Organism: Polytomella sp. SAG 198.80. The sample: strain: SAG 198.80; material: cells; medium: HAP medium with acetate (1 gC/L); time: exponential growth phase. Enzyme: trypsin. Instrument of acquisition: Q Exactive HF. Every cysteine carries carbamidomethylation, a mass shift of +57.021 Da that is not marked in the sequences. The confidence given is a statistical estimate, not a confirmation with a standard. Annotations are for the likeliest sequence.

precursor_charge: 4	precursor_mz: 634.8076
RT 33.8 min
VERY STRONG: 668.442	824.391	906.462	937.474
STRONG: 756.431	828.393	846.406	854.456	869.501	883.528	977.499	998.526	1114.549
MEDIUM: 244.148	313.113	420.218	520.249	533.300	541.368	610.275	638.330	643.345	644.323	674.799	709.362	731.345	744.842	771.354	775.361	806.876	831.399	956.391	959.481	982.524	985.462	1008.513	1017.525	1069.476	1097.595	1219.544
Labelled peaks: 420.22: y4, 533.30: y5 +I, 906.46: y8 +PFE, 1114.55: y10 +HA, 744.84: y13++ +DMQ, 977.50: b10, 828.39: y15-NH3++, 520.25: b5-H2O, 775.36: b8-H2O, 846.41: b9-H2O, 959.48: b10-H2O, 771.35: b15-H2O++, 806.88: b16-H2O++
Best hit: EATVHPASALADMQHAPFEISTGR (strong)
Theoretical neutral mass: 2535.2176 Da
Mass error: -6.4 ppm
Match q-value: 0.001
Stretches of unproven order: E1-L10, D12-Q14, H15-A16, P17-E19, S21-R24